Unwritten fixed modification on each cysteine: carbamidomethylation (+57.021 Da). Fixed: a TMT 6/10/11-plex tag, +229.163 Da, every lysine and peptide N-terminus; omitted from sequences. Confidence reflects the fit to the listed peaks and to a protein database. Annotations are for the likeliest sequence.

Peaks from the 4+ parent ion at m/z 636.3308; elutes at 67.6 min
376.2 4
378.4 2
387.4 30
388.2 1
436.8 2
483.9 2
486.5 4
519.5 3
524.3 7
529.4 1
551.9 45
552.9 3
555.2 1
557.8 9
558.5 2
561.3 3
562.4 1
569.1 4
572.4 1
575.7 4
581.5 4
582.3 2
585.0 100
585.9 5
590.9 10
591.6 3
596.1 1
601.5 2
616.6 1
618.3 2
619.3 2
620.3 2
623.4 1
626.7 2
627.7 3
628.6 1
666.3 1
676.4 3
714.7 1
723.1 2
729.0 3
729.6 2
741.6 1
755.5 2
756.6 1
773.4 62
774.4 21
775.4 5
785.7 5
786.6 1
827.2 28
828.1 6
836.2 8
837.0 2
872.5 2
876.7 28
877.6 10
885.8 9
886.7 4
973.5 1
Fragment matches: y(4) (376.2) | y(6) (561.3) | y(7) (676.4) | y(8) (773.4) | y(8)++ (387.4) | y(9)++ (436.8) | b(10)++ (729.0) | b(11)++ (785.7) | b(12)++ (836.2) | b(12)+++ (557.8) | b(13)++ (885.8) | b(13)+++ (590.9) | b(12)-H2O++ (827.2) | b(13)-H2O++ (876.7) | y(6) iso1 (562.4) | y(8) iso1 (774.4)
Proposed peptide: QWHEAPHELVLTVPDGQGGSR
Posterior probability: 0.90
Modified residues: only the fixed ones
Theoretical neutral mass: 2541.2927 Da
Precursor mass error: +0.5 ppm
Explained intensity: 47%
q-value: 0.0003

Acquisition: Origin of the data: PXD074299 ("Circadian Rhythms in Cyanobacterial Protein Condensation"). Sample source (organism): Synechococcus elongatus PCC 7942 = FACHB-805. Sample details: strain: PCC 7942; time: dawn; extract: insoluble pellet fraction. The protease used was trypsin. Mass spectrometer: Orbitrap Fusion Lumos. Fragmentation method: CID. Low-resolution MS/MS; allow 0.5 m/z on fragment masses.